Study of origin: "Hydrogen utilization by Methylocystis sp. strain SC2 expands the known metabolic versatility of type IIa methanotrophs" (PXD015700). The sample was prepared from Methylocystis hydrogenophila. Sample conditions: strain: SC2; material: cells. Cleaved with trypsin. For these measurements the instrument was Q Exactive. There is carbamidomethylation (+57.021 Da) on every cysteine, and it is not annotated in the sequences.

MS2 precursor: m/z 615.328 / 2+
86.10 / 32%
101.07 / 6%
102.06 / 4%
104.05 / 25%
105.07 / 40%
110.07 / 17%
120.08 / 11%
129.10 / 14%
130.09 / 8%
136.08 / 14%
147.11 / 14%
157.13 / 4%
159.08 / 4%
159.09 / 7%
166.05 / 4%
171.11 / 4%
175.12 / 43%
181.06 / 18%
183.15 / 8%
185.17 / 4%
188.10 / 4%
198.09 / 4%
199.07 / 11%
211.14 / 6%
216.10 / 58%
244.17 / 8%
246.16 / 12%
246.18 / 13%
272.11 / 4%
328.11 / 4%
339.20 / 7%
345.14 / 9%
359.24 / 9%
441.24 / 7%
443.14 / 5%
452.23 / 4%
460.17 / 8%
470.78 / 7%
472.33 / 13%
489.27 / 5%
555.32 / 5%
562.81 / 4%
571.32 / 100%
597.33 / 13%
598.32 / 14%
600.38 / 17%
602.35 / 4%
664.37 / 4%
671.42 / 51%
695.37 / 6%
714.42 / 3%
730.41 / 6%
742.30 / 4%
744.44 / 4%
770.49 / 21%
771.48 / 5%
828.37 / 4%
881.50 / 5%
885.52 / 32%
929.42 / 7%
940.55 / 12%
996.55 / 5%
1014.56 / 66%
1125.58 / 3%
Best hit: SQEDVAQLLAR (0.99)
PTMs: none
Formula: C51H88N16O19
Theoretical neutral mass: 1228.6412 Da
Backbone bonds with an ion: 9 of 10
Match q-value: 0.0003
Measured neutral mass: 1228.641 Da
Marked peaks:
ion	m/z
imm L/I	86.10
imm Q	101.07
imm E	102.06
internal-VA	171.11
y1+	175.12
a2+	188.10
b2-H2O+	198.09
b2-NH3+	199.07
b2+	216.10
y2+	246.16
b3-NH3+	328.11
b3+	345.14
y3+	359.24
b4-NH3+	443.14
b4+	460.17
y4+	472.33
y10-H2O++	562.81
y5+	600.38
y6+	671.42
y7+	770.49
y8+	885.52
y9-H2O+	996.55
y9+	1014.56
y10-NH3+	1125.58